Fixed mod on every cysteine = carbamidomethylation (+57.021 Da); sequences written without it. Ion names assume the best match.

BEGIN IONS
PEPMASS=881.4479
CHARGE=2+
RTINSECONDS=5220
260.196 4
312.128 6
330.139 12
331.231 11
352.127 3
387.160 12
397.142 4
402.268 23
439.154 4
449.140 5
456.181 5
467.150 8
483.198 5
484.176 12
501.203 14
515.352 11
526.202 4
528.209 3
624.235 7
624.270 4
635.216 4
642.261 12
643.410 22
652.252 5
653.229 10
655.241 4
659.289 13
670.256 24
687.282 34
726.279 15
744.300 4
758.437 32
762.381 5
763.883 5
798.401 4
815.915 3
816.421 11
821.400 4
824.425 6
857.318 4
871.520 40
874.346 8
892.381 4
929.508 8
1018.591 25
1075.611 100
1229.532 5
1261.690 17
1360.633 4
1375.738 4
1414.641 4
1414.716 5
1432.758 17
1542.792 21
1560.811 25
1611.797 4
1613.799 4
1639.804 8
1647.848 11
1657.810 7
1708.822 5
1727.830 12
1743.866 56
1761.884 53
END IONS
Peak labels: 260.196 y2 +LK, 331.231 y3 +A, 402.268 y4 +A, 515.352 y5 +I, 643.410 y6 +Q, 758.437 y7 +D, 871.520 y8 +L, 1018.591 y9 +F, 1075.611 y10 +G, 1261.690 y11 +W, 1375.738 y12 +N, 1432.758 y13 +G, 1560.811 y14 +Q, 1647.848 y15 +S, 824.425 y15^2, 330.139 b3 +NSQ, 387.160 b4 +G, 501.203 b5 +N, 687.282 b6 +W, 744.300 b7 +G, 1360.633 b12, 1542.792 y14-H2O, 815.915 y15-NH3^2, 312.128 b3-H2O, 483.198 b5-H2O, 484.176 b5-NH3, 670.256 b6-NH3, 874.346 b8-NH3, 1229.532 b11-H2O, 1414.641 b13-NH3, 659.289 a6, 1761.884 precursor
Top hit: NSQGNWGFLDQIAALK - 99%
Calculated mass: 1760.8846 Da
Precursor error: -1.9 ppm
Bonds covered: 14 of 15
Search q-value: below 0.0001
Source protein: Carboxylic ester hydrolase (ces3, A0A6P6RBN3)
Position in protein: 185-200

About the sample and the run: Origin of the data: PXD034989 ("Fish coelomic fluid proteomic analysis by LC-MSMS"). Digestion of the proteins employed trypsin. Measured on timsTOF Pro.